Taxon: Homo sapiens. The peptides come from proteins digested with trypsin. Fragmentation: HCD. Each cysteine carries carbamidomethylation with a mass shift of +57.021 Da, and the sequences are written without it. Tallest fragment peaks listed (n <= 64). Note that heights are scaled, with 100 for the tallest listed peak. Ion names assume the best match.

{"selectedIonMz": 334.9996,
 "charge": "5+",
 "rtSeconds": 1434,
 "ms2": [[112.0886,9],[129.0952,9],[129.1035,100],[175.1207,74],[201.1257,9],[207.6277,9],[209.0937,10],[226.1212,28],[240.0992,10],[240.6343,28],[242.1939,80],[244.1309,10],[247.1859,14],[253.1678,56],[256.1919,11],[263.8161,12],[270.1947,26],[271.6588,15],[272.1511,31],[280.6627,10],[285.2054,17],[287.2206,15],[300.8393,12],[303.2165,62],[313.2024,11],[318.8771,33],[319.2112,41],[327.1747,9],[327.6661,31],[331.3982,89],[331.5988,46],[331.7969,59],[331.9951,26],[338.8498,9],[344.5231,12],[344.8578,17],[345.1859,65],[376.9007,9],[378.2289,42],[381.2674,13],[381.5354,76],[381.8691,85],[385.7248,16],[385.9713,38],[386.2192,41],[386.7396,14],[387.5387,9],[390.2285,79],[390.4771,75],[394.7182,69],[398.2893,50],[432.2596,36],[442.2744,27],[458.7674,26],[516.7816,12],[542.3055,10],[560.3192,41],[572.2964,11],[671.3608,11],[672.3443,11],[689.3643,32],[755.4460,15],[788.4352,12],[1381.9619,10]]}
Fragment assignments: y1 +R (175.1207) | y2 +K (303.2165) | y3 +E (432.2596) | y4 +Q (560.3192) | y4++ (280.6627) | y5 +E (689.3643) | y5++ (345.1859) | y6 +V (788.4352) | y6++ (394.7182) | y7++ +K (458.7674) | y8+++ +D (344.5231) | y9+++ +E (387.5387) | b2 +IR (270.1947) | b3 +K (398.2893) | b4++ +L (256.1919) | b6 +ED (755.4460) | b6++ (378.2289) | b7++ +K (442.2744) | y2-H2O (285.2054) | y3-H2O++ (207.6277) | y4-H2O (542.3055) | y4-H2O++ (271.6588) | y4-NH3++ (272.1511) | y5-NH3 (672.3443) | y9-NH3++ (572.2964) | b2-NH3 (253.1678) | b3-NH3 (381.2674) | b4-H2O++ (247.1859) | precursor-H2O^5 (331.3982) | precursor-NH3^5 (331.5988) | internal DK (244.1309) | Imm-R-NH3 (112.0886) | precursor-NH3^5 iso1 (331.7969) | precursor-NH3^5 iso2 (331.9951)
Top candidate: IRKLEDKVEQEKR [99%]
PTMs: none
Elemental formula: C71H127N23O23
Theoretical neutral mass: 1669.9475 Da
Precursor error: +8.4 ppm
Protein: GTPase IMAP family member 4 (GIMAP4, Q9NUV9)
Protein's organism: Homo sapiens